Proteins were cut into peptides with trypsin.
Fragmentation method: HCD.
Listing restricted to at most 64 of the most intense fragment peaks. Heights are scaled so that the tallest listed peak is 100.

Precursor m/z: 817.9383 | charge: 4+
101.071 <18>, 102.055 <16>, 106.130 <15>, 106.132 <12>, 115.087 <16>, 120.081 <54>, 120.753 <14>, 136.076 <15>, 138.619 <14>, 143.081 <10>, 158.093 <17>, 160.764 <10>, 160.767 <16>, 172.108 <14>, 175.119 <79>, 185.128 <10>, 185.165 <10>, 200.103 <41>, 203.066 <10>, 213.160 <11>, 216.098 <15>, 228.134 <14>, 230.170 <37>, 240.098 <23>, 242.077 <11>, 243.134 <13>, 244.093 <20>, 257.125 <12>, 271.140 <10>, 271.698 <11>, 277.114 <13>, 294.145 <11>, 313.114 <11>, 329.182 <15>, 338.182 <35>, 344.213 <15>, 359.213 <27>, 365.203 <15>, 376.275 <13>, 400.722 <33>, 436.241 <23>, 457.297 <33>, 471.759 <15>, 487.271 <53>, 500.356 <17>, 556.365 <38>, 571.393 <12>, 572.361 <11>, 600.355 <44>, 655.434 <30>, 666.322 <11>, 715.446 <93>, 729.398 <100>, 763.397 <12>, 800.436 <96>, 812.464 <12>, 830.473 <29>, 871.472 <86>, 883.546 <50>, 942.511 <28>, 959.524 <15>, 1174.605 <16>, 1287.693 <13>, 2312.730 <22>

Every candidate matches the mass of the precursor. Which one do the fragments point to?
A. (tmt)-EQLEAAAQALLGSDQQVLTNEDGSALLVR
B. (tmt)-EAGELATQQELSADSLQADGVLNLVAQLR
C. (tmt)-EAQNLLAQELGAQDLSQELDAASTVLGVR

A ((tmt)-EQLEAAAQALLGSDQQVLTNEDGSALLVR).

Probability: 99%
Fragment annotation:
m/z 101.071: immonium Q
m/z 102.055: immonium E
m/z 115.087: internal-AA-CO
m/z 143.081: internal-AA
m/z 158.093: y1-NH3
m/z 172.108: internal-AQ-CO
m/z 175.119: y1
m/z 185.128: internal-AL
m/z 185.165: internal-VL-CO
m/z 200.103: internal-AQ
m/z 203.066: internal-SD
m/z 213.160: internal-VL
m/z 216.098: internal-TN
m/z 228.134: internal-QV
m/z 230.170: tag ion
m/z 243.134: internal-LE
m/z 244.093: internal-DQ
m/z 257.125: internal-QQ
m/z 271.140: internal-AAQ
m/z 329.182: internal-LTN
m/z 359.213: b1
m/z 487.271: b2
m/z 500.356: y4
m/z 571.393: y5
m/z 572.361: a3
m/z 600.355: b3
m/z 715.446: y7
m/z 729.398: b4
m/z 800.436: b5
m/z 812.464: y8-H2O
m/z 830.473: y8
m/z 871.472: b6
m/z 942.511: b7
m/z 959.524: y9
m/z 1174.605: y11
m/z 1287.693: y12